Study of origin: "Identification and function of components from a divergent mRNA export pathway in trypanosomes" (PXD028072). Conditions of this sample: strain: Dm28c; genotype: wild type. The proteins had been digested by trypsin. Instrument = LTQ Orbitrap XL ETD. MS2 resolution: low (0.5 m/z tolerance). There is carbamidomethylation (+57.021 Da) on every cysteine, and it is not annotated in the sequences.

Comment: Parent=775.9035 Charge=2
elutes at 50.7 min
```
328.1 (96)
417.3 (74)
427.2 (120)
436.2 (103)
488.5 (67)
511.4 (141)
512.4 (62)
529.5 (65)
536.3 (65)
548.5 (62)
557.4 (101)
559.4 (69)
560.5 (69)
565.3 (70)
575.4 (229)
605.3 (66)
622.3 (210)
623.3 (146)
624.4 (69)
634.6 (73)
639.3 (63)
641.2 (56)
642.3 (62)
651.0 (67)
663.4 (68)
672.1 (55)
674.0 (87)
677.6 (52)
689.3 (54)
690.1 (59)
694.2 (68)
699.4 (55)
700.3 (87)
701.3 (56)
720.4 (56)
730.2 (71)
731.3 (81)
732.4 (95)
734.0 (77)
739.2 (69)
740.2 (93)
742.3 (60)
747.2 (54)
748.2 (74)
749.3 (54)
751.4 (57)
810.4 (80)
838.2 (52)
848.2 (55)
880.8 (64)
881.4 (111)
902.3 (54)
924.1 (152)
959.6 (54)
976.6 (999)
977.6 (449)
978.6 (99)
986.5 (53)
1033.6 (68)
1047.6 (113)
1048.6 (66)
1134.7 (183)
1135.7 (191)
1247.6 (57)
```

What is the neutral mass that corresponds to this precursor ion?
Applying (m/z − 1.00728) × 2 yields 1549.792 Da.

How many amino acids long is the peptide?
15 amino acid residues.

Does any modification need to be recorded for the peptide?
Yes, modified as follows: oxidation on M2.

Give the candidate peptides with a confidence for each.
GM[+15.9949]VLSAPGATTLFNR (confidence 99%)

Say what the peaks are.
b4 = 417.3, y3 = 436.2, b6-H2O = 557.4, b6 = 575.4, y13++ = 674.0, y6 = 751.4, y9-NH3 = 959.6, y9 = 976.6, y9 iso1 = 977.6, y10 = 1047.6, y10 iso1 = 1048.6, y11 = 1134.7